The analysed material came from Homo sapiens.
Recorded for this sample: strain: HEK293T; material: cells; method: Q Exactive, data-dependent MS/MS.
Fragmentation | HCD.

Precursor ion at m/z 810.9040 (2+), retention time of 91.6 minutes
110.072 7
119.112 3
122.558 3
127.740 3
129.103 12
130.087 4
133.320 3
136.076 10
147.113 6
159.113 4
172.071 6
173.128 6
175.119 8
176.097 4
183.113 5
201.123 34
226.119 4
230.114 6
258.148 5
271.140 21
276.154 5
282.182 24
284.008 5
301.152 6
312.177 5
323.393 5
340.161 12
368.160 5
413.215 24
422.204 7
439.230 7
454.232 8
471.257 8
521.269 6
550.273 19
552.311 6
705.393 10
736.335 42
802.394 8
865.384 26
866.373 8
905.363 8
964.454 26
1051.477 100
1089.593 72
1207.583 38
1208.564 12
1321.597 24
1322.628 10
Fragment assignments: 147.113 -> y1 | 276.154 -> y2 | 413.215 -> y3 | 550.273 -> y4 | 736.335 -> y6 | 865.384 -> y7 | 964.454 -> y8 | 1051.477 -> y9 | 1207.583 -> y11 | 1321.597 -> y12 | 201.123 -> b2 | 471.257 -> b5 | 129.103 -> y1-H2O | 130.087 -> y1-NH3 | 258.148 -> y2-H2O | 183.113 -> b2-H2O | 282.182 -> b3-H2O | 454.232 -> b5-NH3 | 552.311 -> b6-H2O | 173.128 -> a2 | 802.394 -> prec-NH3²⁺ | 172.071 -> internal-NG | 271.140 -> internal-VNG | 301.152 -> internal-SVN | 110.072 -> imm(H)
Assignment: LSVNGVSVEGEHHEK 99%
PTMs: none; Calculated monoisotopic mass: 1619.7903 Da; Intensity explained: 68%; Residues the ladder does not order: L1-S2, G10-E11